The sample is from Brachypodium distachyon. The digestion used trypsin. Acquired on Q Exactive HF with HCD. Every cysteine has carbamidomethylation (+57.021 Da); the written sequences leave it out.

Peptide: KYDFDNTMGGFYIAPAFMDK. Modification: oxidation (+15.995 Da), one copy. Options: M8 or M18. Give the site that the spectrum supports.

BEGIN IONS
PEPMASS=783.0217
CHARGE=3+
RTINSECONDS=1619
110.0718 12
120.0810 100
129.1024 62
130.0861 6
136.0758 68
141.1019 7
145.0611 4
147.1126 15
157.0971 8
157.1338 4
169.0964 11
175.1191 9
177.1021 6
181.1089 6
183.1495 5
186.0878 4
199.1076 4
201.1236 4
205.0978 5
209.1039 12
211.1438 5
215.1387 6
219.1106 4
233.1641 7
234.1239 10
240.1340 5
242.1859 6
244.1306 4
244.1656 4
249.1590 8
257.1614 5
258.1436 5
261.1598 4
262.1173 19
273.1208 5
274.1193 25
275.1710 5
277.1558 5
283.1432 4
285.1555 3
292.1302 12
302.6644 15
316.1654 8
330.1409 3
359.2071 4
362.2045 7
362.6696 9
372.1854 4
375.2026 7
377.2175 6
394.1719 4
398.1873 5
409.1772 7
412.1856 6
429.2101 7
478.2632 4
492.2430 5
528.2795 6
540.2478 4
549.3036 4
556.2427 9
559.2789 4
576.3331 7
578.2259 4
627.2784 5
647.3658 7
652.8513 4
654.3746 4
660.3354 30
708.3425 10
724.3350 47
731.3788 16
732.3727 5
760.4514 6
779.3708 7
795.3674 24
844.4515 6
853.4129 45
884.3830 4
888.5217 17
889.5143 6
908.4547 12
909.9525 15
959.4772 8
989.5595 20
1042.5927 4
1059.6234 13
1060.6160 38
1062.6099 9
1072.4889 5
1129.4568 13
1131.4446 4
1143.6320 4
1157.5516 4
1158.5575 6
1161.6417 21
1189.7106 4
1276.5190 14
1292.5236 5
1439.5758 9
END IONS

Ion evidence (y6 at 724.3350, y7 at 795.3674 and b11 at 1276.5190) fits M18, not M8. The modification lies on M18, hence KYDFDNTMGGFYIAPAFM[Oxidation]DK.

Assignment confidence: near certain, 99%
Fragment matches: 120.0810 imm. F; 129.1024 y1-H2O; 130.0861 y1-NH3; 136.0758 imm. Y; 147.1126 y1; 240.1340 internal APA; 244.1306 y2-H2O; 262.1173 internal GGF; 316.1654 internal PAF; 362.6696 y6^2+; 398.1873 y7^2+; 409.1772 y3; 492.2430 y4-CH4SO; 556.2427 y4; 578.2259 internal PAFM[Oxidation]D; 627.2784 y5; 660.3354 y6-CH4SO; 724.3350 y6; 795.3674 y7; 844.4515 y8-CH4SO; 884.3830 b7; 908.4547 y8; 1129.4568 b10; 1276.5190 b11; 1439.5758 b12